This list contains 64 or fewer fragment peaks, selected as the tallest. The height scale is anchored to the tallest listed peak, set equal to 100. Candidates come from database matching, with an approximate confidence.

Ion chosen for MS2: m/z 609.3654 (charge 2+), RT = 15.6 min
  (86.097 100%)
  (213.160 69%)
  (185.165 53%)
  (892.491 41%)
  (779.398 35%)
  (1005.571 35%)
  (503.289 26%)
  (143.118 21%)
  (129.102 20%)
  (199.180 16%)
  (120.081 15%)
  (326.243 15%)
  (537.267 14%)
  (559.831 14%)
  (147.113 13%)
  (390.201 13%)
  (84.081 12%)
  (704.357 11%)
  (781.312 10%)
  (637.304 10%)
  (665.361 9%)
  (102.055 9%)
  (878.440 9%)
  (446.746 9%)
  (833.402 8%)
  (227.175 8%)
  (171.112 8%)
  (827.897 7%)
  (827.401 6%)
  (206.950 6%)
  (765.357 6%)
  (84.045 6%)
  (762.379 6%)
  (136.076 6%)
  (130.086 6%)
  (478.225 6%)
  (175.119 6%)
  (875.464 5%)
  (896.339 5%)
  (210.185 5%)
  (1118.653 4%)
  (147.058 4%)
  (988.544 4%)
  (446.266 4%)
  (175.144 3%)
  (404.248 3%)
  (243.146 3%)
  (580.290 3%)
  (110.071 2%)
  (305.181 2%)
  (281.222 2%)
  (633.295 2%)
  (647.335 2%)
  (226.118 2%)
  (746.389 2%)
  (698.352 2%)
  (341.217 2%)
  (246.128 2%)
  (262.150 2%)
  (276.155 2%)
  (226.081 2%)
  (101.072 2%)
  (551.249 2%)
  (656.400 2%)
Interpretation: VLILNKFNEK
Certainty: 0.99
Modified residues: none
Matched intensity: 76%
Precursor neutral mass: 1216.716 Da
Residues whose order the peaks leave open: none
Peaks accounted for:
84.045: imm E-H2O
84.081: imm K-NH3
86.097: imm L/I
102.055: imm E
120.081: imm F
129.102: y1-H2O
130.086: y1-NH3
147.113: y1
185.165: a2
199.180: int(LI-CO)
213.160: b2
227.175: int(LI)
243.146: int(NK)
276.155: y2
326.243: b3
341.217: int(ILN)
390.201: y3
446.746: y7²⁺
503.289: y8²⁺
537.267: y4
559.831: y9²⁺
665.361: y5
762.379: y6-NH3
779.398: y6
875.464: y7-NH3
892.491: y7
988.544: y8-NH3
1005.571: y8
1118.653: y9

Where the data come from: Proteolytic enzyme: trypsin. Fragmentation by HCD; spectra measured on Q Exactive HF.